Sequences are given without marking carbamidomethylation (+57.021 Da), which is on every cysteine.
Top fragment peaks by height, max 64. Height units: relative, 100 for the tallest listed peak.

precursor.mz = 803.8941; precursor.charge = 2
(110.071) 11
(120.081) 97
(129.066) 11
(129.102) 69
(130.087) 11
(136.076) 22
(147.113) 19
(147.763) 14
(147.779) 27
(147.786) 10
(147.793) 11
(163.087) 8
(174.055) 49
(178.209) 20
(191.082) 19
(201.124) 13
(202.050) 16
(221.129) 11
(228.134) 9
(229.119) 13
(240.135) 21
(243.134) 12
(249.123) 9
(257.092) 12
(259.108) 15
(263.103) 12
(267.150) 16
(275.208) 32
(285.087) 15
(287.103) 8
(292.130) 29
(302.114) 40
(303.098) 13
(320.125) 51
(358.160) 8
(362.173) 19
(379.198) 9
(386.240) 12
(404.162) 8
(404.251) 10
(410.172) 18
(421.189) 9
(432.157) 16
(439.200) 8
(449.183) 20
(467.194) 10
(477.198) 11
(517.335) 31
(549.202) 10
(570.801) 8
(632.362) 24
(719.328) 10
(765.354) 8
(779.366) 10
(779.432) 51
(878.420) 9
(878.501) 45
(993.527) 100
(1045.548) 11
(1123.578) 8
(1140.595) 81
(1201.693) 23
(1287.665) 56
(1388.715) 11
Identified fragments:
* 120.081 = imm. F
* 129.102 = y1-H2O
* 779.432 = y6
* 275.208 = y2
* 517.335 = y4
* 632.362 = y5
* 147.113 = y1
* 386.240 = y3-H2O
* 130.087 = y1-NH3
* 404.251 = y3
* 358.160 = internal N(+0.98)LE
First choice: (-18.01)-ENKMDDIFN(+0.98)LEKK (0.99)
Elemental formula: C70H111N17O24S
Precursor mass error: +1.7 ppm
Share of listed intensity explained: 26%
Bond coverage: 6 of 12
Precursor neutral mass: 1605.774 Da
Stretches of unproven order: E1-I7

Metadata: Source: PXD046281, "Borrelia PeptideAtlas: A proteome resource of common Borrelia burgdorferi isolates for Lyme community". The sample originates from Borreliella burgdorferi. Recorded for this sample: run type: fraction series; strain: B31-5A4; extract: total proteome, high pH reversed-phase fractionation; fraction: fraction 12.